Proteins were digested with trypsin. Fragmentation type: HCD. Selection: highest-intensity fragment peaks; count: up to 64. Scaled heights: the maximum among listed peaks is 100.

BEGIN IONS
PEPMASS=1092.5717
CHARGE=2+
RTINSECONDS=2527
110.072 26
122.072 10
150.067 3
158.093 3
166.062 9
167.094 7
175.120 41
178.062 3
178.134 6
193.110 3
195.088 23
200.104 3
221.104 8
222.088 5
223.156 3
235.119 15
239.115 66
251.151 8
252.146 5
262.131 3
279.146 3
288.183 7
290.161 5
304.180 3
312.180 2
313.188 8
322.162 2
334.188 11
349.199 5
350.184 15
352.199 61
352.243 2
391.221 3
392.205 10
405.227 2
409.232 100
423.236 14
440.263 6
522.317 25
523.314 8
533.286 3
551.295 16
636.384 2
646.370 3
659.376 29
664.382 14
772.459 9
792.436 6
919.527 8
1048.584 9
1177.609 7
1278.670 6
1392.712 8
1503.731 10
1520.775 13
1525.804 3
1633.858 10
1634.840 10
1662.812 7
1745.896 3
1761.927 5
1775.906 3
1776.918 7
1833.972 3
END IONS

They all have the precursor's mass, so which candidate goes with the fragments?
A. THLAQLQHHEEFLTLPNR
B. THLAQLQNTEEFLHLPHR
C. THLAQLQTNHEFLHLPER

The answer is B. Counting the matched b and y ions gives 11 for A, 22 for B and 12 for C.

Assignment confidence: confident, 99%
Explained peaks:
m/z 409.232: y3
m/z 239.115: b2
m/z 352.199: b3
m/z 175.120: y1
m/z 659.376: y5
m/z 110.072: imm(H)
m/z 522.317: y4
m/z 551.295: b5
m/z 235.119: internal-PH
m/z 423.236: b4
m/z 664.382: b6
m/z 1520.775: y12
m/z 334.188: b3-H2O
m/z 1633.858: y13
m/z 1634.840: a14
m/z 1503.731: y12-NH3
m/z 392.205: y3-NH3
m/z 1048.584: y8
m/z 772.459: y6
m/z 1392.712: y11
m/z 919.527: y7
m/z 221.104: b2-H2O
m/z 251.151: internal-HL
m/z 313.188: internal-LAQ
m/z 1177.609: y9
m/z 1662.812: b14
m/z 1278.670: y10
m/z 792.436: b7
m/z 1761.927: y14
m/z 158.093: y1-NH3
m/z 646.370: b6-H2O
m/z 533.286: b5-H2O
m/z 223.156: internal-HL-CO
m/z 391.221: y3-H2O
m/z 200.104: internal-AQ
m/z 1775.906: b15
m/z 636.384: a6
m/z 312.180: y2
m/z 405.227: b4-H2O